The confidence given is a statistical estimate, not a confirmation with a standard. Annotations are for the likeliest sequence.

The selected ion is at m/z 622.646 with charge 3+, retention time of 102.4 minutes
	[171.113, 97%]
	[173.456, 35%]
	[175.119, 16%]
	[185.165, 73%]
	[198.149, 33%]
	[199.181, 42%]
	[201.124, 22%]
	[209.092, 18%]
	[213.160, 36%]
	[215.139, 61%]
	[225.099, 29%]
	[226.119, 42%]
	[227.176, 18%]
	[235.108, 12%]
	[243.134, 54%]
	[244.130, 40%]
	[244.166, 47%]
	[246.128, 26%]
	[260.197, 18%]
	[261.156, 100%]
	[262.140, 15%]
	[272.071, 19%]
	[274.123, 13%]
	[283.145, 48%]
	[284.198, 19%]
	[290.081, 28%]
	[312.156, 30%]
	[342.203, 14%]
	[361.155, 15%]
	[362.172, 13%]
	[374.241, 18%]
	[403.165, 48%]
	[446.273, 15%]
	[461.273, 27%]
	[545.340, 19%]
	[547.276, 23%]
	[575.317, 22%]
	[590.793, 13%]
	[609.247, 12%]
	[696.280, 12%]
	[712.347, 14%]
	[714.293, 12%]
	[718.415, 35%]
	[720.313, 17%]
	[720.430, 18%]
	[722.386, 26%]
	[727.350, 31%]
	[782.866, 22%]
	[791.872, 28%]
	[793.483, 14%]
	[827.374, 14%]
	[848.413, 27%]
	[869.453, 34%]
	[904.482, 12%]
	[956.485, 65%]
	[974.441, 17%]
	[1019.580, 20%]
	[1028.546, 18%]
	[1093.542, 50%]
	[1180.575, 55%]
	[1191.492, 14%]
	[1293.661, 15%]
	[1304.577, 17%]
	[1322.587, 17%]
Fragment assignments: 171.113: b2 | 244.130: y2-NH3 | 261.156: y2 | 284.198: b3 | 342.203: internal VIE | 361.155: internal C[Carbamidomethyl]LS | 374.241: y3 | 403.165: internal IEC[Carbamidomethyl] | 461.273: y4 | 547.276: y9 2+ | 575.317: y5 | 590.793: y10 2+ | 722.386: y6 | 727.350: y12 2+ | 782.866: y13-H2O 2+ | 791.872: y13 2+ | 848.413: y14 2+ | 869.453: y7 | 956.485: y8 | 1093.542: y9 | 1180.575: y10 | 1293.661: y11
Call: AVIEC[Carbamidomethyl]LSHSFFNSLNK - 99%
Molecular formula: C83H128N22O25S
Calculated mass: 1864.9142 Da
Bond coverage: 13 of 15
Neutral mass: 1864.916 Da
Order not shown by the fragments: A1-V2, N15-K16

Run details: Taxonomy: Fusobacterium nucleatum subsp. nucleatum ATCC 23726. Sample conditions: strain: ATCC 23726; material: cells; genome: NZ_CP028109.1. Enzyme: trypsin. The mass spectrometer used was Orbitrap Fusion, with HCD as the fragmentation method.